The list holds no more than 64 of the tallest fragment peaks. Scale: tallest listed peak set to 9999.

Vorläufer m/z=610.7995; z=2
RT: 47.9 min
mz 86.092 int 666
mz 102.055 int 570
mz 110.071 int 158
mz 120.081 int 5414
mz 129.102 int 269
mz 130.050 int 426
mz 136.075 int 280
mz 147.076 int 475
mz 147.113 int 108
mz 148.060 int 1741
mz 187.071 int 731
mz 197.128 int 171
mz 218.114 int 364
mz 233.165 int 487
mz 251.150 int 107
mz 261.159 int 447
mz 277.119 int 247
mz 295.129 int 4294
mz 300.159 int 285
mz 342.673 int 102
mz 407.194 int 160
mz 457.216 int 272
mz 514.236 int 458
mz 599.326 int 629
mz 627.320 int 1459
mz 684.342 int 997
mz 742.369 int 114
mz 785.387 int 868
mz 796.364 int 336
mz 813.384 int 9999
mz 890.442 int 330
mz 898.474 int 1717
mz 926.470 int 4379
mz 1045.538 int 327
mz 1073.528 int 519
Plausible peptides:
  RGGGEGIGEIFE | very high
Formula: C52H81N15O19
Mass error: +0.9 ppm
Matched intensity: 92%
Backbone bonds with an ion: 7 of 11
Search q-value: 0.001
From protein: M protein repeat protein (SMACR_04017, A0A8S8ZKF5)
Observed mass: 1219.584 Da
Interpreted peaks:
m/z 102.055: Imm-E
m/z 120.081: Imm-F
m/z 130.050: y1-H2O
m/z 148.060: y1
m/z 187.071: int(GE)
m/z 233.165: int(IF-CO)
m/z 261.159: int(IF)
m/z 277.119: y2-H2O
m/z 295.129: y2
m/z 342.673: b8^2
m/z 407.194: b9^2
m/z 457.216: b5
m/z 514.236: b6
m/z 599.326: a7
m/z 627.320: b7
m/z 684.342: b8
m/z 785.387: a9
m/z 796.364: b9-NH3
m/z 813.384: b9
m/z 898.474: a10
m/z 926.470: b10
m/z 1045.538: a11
m/z 1073.528: b11

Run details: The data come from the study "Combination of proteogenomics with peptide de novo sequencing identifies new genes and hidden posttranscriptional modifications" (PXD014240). The sample originates from Sordaria macrospora. Sample details: strain: R19027 (wild type); genotype: wild type; genome: PRJNA391581; material: mycelium; time: 7 days; medium: BMM liquid medium; method: trypsin digestion, pH 8. Digestion of the proteins employed trypsin.